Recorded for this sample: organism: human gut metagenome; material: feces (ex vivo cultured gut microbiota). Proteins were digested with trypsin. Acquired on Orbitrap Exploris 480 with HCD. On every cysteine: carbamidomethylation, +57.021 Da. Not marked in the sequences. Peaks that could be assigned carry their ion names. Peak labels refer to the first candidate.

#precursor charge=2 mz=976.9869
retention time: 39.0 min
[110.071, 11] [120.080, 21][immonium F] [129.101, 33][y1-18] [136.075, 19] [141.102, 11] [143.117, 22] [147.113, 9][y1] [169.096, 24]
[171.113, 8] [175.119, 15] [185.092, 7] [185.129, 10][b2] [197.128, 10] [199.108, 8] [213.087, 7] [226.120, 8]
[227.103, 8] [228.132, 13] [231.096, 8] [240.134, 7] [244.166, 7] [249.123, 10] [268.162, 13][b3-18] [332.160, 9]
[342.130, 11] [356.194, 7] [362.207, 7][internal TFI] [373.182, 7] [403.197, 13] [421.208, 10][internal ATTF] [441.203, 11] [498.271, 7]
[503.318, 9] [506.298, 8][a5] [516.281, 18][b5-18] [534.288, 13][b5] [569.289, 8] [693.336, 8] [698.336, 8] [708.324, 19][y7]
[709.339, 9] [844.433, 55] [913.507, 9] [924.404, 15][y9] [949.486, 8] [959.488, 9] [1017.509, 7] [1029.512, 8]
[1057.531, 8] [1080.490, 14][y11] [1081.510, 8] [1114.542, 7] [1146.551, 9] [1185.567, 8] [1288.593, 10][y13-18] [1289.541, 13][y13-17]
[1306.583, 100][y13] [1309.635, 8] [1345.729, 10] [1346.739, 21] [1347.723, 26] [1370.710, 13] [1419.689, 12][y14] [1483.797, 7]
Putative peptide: IATTFIPEGVTDGNGGEFK - highly likely, 90%
Calculated monoisotopic mass: 1951.9527 Da | Intensity explained: 38% | Cleavages seen: 7 of 18